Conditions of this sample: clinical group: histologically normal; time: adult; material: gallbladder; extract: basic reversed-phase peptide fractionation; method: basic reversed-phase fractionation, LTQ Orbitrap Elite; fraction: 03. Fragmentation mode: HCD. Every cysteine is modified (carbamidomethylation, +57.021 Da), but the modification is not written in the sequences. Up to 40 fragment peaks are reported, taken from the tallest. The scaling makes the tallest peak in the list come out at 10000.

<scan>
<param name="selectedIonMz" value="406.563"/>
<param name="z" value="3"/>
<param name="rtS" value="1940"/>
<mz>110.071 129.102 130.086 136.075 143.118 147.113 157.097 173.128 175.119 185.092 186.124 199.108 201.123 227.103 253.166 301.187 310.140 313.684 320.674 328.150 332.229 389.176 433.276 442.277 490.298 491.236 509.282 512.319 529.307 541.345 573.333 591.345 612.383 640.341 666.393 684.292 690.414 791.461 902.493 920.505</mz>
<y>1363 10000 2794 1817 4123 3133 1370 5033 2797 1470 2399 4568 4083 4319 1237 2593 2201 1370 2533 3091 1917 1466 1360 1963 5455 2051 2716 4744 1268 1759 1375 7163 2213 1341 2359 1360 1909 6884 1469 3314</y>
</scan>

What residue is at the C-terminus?
Lysine (K)

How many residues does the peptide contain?
12 residues.

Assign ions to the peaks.
129.102 [y1-H2O], 591.345 [y6], 791.461 [y8], 490.298 [y5], 173.128 [a2], 199.108 [int. PE-CO], 227.103 [int. PE], 201.123 [b2], 920.505 [y9], 147.113 [y1], 328.150 [int. PET], 130.086 [y1-NH3], 509.282 [y10++], 186.124 [int. GK], 310.140 [int. PET-H2O], 332.229 [y3], 690.414 [y7], 185.092 [int. SP], 902.493 [y9-H2O], 573.333 [y6-H2O], 157.097 [int. SP-CO], 433.276 [y4]

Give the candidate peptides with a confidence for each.
ISPETVTGTGKK [firm, 99%]

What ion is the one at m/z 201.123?
Ion: b2. m/z: 201.123. Corresponds to the first 2 residues (IS), charge 1+.

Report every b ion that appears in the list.
b2.

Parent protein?
Microtubule-associated protein 4 (MAP4, P27816), residues 623 to 634.

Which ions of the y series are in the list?
y1, y3, y4, y5, y6, y7, y8, y9 and y10.